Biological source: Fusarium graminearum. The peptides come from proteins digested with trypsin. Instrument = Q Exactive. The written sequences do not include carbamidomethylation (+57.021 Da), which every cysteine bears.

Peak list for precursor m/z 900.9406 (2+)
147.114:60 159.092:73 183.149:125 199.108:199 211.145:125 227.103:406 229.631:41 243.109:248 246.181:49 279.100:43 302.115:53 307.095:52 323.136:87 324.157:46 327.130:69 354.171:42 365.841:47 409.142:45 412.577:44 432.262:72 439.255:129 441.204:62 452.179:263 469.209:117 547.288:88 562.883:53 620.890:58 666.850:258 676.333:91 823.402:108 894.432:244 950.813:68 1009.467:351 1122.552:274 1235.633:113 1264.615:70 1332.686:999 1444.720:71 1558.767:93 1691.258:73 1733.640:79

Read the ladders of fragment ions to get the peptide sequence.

Neutral precursor mass: 1799.867 Da, from m/z 900.9406 at charge 2+.

y series, read from the C-terminus, beginning at water plus a proton (19.018):
y1 147.114: +128.096 = K
y2 246.181: +99.067 = V
y3 432.262: +186.081 = W
y4 547.288: +115.026 = D
y5 676.333: +129.045 = E
y6 823.402: +147.069 = F
y7 894.432: +71.030 = A
y8 1009.467: +115.035 = D
y9 1122.552: +113.085 = L/I
y10 1235.633: +113.081 = L/I
y11 1332.686: +97.053 = P
y13 1558.767: +226.081 = a gap that may be E + P (this step gives no order)
Beyond the last y ion, up to the whole peptide (MH+): 242.11 = a gap that may be E + L/I, or N + Q (this step gives no order)

The b series goes from the N-terminus, and its starting value is a proton (1.007):
b? 243.109: +242.102 = a gap that may be N + Q (this step gives no order)
b? 469.209: +226.100 = a gap that may be E + P (this step gives no order)

Sequence with mass gaps: <242.102><226.100>PLLDAFEDWVK. Any L could be I.

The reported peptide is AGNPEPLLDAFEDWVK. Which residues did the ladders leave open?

242.102: AGN, 242.102 by calculation
226.100: PE, 226.095 by calculation
Total: 1799.873 Da calculated, 1799.867 Da from the precursor.

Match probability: 0.99
Fragment ions: 147.114 y1; 159.092 immonium W; 183.149 PL-CO internal; 199.108 PE-CO internal; 211.145 PL internal; 227.103 PE internal; 243.109 b3; 246.181 y2; 302.115 DW internal; 323.136 b4-NH3; 324.157 PEP internal; 432.262 y3; 439.255 PLLD internal; 452.179 b5-NH3; 469.209 b5; 547.288 y4; 666.850 y11++; 676.333 y5; 823.402 y6; 894.432 y7; 1009.467 y8; 1122.552 y9; 1235.633 y10; 1332.686 y11; 1444.720 y12-NH3; 1558.767 y13